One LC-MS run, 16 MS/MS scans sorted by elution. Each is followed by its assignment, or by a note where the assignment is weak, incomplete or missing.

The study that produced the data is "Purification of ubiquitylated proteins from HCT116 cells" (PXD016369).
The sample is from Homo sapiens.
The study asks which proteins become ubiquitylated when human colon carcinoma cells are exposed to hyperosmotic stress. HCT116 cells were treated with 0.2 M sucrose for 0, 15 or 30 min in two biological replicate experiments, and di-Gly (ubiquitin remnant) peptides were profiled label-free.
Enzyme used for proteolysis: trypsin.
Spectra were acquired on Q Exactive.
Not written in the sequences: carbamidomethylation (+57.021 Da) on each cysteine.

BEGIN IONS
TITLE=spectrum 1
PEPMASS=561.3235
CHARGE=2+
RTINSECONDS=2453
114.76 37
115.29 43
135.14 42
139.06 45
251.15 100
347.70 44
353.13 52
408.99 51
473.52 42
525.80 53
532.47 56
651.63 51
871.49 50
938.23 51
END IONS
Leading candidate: LHTVQPK(gg)GK (35%); alternatively LHTVQPKGK(gg) (20%)
Positional isomers that this scan does not fully resolve.
Labelled peaks, assuming the first: 251.15 b2, 871.49 y7

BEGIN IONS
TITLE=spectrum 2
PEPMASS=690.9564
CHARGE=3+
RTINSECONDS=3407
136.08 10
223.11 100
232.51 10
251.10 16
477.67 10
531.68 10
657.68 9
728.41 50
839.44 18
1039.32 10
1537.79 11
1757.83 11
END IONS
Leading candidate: SYEDDDDM(ox)DLQPNK(gg)QK (55%)
Labelled peaks: 136.08 immonium Y, 223.11 a2, 251.10 b2, 728.41 y5, 839.44 y6-NH3

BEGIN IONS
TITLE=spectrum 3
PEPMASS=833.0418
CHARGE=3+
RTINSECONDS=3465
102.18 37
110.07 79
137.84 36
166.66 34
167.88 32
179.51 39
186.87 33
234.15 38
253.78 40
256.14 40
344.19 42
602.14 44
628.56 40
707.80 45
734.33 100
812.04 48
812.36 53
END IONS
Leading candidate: HQGVM(ox)VGM(ox)GQK(gg)DSYVGDEAQSK (60%)
Labelled peaks: 110.07 immonium H, 234.15 y2, 344.19 y3-H2O, 707.80 b12++, 734.33 y7

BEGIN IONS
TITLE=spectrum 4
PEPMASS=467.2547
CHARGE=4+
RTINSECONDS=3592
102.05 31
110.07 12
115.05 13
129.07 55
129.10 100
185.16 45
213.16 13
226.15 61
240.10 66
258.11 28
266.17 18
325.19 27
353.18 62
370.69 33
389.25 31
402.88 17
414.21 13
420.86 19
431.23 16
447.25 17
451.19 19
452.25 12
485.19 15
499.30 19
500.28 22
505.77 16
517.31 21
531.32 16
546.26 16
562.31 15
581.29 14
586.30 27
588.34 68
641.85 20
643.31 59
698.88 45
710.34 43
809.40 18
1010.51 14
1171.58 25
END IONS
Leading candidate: EQIVPKPEEEVAQK(gg)K (90%)
Labelled peaks: 102.05 a1, 129.10 y1-H2O, 240.10 b2-H2O, 258.11 b2, 353.18 b3-H2O, 389.25 y2, 452.25 b4-H2O, 485.19 PEEE internal, 499.30 y3-H2O, 500.28 y3-NH3, 517.31 y3, 581.29 b10-H2O++, 586.30 y9++, 588.34 y4, 698.88 y11++, 710.34 PKPEEE internal, 1171.58 y9

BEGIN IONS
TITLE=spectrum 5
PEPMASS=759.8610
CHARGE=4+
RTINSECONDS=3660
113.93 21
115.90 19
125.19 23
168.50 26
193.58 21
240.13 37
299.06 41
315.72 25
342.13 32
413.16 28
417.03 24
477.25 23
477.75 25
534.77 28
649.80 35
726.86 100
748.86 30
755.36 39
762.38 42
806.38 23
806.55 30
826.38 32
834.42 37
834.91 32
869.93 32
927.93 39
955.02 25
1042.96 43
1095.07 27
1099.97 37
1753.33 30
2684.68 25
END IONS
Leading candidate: RKPEDVLDDDDAGSAPLK(gg)SSGQHQNDK (65%); alternatively RKPEDVLDDDDAGSAPLKSSGQHQNDK(gg) (20%)
Positional isomers that this scan does not fully resolve.
Labelled peaks, assuming the first: 342.13 PED internal, 477.25 b8++, 477.75 b8++ M+1, 534.77 b9++, 649.80 b11++, 726.86 y12++, 755.36 prec-H2O++++, 762.38 y13++, 826.38 y7, 869.93 y16++, 1099.97 y20++

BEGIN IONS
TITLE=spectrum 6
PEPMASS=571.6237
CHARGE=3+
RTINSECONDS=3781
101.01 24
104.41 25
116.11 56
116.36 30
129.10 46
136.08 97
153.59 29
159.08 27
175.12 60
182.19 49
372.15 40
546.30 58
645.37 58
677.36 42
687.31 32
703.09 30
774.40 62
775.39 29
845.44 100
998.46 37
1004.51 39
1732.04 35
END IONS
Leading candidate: QDQPGALSAAEVEK(gg)R (90%)
Labelled peaks: 175.12 y1, 372.15 b3, 546.30 y3, 645.37 y4, 774.40 y5, 845.44 y6

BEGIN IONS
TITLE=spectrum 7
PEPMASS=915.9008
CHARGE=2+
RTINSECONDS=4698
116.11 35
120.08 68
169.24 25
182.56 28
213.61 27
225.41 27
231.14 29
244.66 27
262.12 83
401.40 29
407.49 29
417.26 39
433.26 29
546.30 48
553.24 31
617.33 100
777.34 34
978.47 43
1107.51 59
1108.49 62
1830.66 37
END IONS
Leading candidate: FNADEFEDM(ox)VAEK(gg)R (90%)
Labelled peaks: 120.08 immonium F, 262.12 b2, 417.26 y2, 546.30 y3, 617.33 y4, 978.47 y7, 1107.51 y8

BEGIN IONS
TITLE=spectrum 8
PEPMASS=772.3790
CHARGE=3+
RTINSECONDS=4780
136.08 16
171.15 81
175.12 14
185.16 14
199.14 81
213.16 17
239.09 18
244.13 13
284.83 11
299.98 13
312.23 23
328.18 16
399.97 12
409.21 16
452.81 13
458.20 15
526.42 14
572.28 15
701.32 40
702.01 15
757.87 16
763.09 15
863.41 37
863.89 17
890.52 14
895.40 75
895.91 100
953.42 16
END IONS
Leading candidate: VVIVDPETGK(gg)EM(ox)SVYEAYR (90%)
Labelled peaks: 136.08 immonium Y, 171.15 a2, 175.12 y1, 185.16 VI-CO internal, 199.14 b2, 213.16 VI internal, 312.23 b3, 328.18 IVD internal, 409.21 y3, 701.32 y5, 863.41 y14-CH4SO++, 895.40 y14++, 895.91 y14++ M+1

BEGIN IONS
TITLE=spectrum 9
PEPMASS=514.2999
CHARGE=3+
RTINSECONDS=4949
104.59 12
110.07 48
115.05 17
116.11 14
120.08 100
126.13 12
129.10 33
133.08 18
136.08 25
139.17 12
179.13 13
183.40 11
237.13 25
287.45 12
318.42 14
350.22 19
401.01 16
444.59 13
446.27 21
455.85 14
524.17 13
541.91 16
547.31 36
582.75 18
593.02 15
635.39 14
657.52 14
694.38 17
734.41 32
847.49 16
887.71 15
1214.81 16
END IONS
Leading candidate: VHLVGIDIFTGK(gg)K (95%)
Labelled peaks: 110.07 immonium H, 120.08 immonium F, 129.10 y1-H2O, 237.13 b2, 350.22 b3, 446.27 y3, 547.31 y4, 694.38 y5, 734.41 b7, 847.49 b8

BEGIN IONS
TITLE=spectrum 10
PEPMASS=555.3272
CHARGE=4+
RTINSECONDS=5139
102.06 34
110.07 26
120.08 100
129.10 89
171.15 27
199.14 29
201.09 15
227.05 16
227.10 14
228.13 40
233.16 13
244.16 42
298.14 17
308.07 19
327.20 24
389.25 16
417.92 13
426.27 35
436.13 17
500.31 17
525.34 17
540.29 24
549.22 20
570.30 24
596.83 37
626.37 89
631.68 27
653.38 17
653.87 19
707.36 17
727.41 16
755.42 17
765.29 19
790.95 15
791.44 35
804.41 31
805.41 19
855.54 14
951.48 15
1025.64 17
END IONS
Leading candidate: VVVQVLAEEPEAVLK(gg)GAKPK (85%); alternatively VVVQVLAEEPEAVLKGAK(gg)PK (10%)
Positional isomers that this scan does not fully resolve.
Labelled peaks, assuming the first: 102.06 immonium E, 129.10 y1-H2O, 171.15 a2, 199.14 b2, 244.16 y2, 298.14 PEA internal, 327.20 VVQ internal, 417.92 y11+++, 426.27 b4, 500.31 y5, 525.34 b5, 626.37 y11++, 755.42 y13++, 855.54 y7, 1025.64 y9
Probable second peptide in the scan: CM(ox)QLTDFILKFPHSAHQK [z=4] - 308.07 b2, 436.13 b3, 549.22 b4, 570.30 y5, 707.36 y6, 765.29 b6, 804.41 y7, 951.48 y8

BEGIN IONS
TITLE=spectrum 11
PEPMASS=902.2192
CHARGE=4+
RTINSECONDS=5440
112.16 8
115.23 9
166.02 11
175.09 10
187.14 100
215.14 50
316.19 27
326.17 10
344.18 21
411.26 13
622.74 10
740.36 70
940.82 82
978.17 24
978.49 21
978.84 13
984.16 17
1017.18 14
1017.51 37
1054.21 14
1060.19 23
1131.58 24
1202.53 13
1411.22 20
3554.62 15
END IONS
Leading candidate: TITLEVEPSDTIENVKAK(gg)IQDKEGIPPDQQR (25%); alternatively TITLEVEPSDTIENVK(gg)AKIQDKEGIPPDQQR (20%); alternatively TITLEVEPSDTIENVKAKIQDK(gg)EGIPPDQQR (15%)
Positional isomers that this scan does not fully resolve.
Labelled peaks, assuming the first: 187.14 a2, 215.14 b2, 316.19 b3, 326.17 VEP internal, 344.18 TLE internal, 411.26 b4-H2O, 740.36 y6, 940.82 y24+++

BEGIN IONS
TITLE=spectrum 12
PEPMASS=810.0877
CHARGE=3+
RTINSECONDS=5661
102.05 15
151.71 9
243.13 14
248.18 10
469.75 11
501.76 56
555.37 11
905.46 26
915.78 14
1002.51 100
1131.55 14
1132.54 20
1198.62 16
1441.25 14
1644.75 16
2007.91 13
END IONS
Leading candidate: KFDEGVASAPEVVDM(ox)QKRLHR (40%)
Labelled peaks: 102.05 immonium E, 501.76 b10++, 1002.51 b10, 1131.55 b11, 1198.62 y9

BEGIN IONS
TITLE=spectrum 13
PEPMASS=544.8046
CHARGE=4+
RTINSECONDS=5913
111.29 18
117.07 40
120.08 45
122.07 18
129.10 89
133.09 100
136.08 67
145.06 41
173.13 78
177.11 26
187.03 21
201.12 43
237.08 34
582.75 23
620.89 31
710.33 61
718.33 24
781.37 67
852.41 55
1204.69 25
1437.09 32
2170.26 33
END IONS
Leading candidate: SGVSLAALKK(gg)ALAAAGYDVEK (30%); alternatively SGVSLAALK(gg)KALAAAGYDVEK (30%)
Positional isomers that this scan does not fully resolve.
Labelled peaks, assuming the first: 117.07 a2, 129.10 y1-H2O, 136.08 immonium Y, 145.06 b2, 710.33 y6, 781.37 y7, 852.41 y8

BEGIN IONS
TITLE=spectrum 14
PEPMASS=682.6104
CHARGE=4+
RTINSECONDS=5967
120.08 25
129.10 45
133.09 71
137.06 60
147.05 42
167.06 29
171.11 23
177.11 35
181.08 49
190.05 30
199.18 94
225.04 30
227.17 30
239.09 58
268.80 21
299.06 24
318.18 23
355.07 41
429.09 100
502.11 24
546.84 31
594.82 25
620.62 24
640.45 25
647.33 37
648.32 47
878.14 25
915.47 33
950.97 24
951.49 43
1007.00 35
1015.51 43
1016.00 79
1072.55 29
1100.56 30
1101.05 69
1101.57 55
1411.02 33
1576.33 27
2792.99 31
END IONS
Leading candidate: ILDSVGIEADDDRLNK(gg)VISELNGK (90%)
Labelled peaks: 129.10 y1-H2O, 199.18 a2, 227.17 b2, 318.18 y3, 647.33 y6, 915.47 y15++, 950.97 y16++, 1007.00 y17-NH3++, 1015.51 y17++, 1100.56 y19++

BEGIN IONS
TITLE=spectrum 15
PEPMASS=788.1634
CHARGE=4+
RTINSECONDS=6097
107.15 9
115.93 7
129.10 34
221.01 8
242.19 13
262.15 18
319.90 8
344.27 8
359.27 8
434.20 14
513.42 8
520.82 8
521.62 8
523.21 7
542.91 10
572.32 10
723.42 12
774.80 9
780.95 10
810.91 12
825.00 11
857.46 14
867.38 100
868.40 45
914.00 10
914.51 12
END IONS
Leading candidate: LKPGDLVGVNK(gg)DSYLILETLPTEYDSR (55%)
Labelled peaks: 242.19 b2, 262.15 y2, 434.20 y7++, 523.21 y4-NH3, 857.46 b15++, 867.38 y7, 914.00 b16++, 914.51 b16++ M+1

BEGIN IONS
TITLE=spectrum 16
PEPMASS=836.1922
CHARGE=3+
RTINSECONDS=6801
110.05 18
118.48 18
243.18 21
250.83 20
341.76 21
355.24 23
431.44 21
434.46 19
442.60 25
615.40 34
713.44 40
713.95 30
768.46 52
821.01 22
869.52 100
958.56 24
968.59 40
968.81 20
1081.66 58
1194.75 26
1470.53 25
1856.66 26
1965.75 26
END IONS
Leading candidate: RVVFLKQLASGLLLVTGPLVLNR (90%)
Labelled peaks: 355.24 b3, 615.40 b5, 713.44 b13++, 768.46 y7, 869.52 y8, 968.59 y9, 1081.66 y10, 1194.75 y11